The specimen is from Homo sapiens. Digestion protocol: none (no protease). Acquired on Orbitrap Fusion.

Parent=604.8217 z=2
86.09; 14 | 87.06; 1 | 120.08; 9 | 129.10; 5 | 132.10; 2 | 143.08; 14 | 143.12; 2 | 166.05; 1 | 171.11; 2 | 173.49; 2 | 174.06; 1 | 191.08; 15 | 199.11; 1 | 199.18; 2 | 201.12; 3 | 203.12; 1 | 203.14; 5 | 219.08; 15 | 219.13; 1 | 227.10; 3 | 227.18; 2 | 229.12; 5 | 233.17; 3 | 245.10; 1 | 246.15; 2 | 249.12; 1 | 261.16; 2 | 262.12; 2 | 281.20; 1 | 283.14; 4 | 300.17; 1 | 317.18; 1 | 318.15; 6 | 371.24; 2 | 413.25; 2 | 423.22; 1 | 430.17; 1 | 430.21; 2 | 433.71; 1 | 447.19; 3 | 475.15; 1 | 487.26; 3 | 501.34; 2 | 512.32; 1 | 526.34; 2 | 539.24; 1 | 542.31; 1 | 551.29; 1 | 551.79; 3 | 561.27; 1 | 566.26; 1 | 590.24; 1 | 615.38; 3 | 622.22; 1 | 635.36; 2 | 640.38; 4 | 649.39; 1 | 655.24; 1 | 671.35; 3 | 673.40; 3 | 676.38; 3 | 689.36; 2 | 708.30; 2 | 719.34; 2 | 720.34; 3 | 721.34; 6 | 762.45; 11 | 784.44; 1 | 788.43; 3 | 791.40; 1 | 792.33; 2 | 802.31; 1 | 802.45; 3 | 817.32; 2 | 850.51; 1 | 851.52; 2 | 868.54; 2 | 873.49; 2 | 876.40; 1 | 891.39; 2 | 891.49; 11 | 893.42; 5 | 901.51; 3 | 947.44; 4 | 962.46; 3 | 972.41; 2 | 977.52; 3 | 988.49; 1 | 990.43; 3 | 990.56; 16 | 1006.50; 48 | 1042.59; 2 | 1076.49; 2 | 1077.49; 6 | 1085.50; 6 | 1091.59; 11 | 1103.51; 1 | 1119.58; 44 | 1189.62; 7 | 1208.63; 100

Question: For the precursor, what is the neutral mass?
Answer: It comes to 1207.629 Da, via (m/z − 1.00728) × 2.

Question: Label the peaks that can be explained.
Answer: 203.14 [y2] | 501.34 [y5] | 615.38 [y6] | 762.45 [y7] | 891.49 [y8] | 990.56 [y9] | 219.08 [b2] | 318.15 [b3] | 447.19 [b4] | 708.30 [b6] | 893.42 [b8] | 1006.50 [b9] | 1119.58 [b10] | 873.49 [y8-H2O] | 988.49 [b9-H2O] | 551.29 [b10-H2O(2+)] | 551.79 [b10-NH3(2+)] | 191.08 [a2] | 1091.59 [a10] | 1208.63 [prec] | 199.18 [internal-LL-CO] | 201.12 [internal-VE-CO] | 227.18 [internal-LL] | 229.12 [internal-VE] | 262.12 [internal-FN] | 300.17 [internal-NGK] | 413.25 [internal-NGKL] | 86.09 [Imm-L/I] | 87.06 [Imm-N] | 120.08 [Imm-F]

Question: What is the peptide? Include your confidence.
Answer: SMVEFNGKLLA (99%)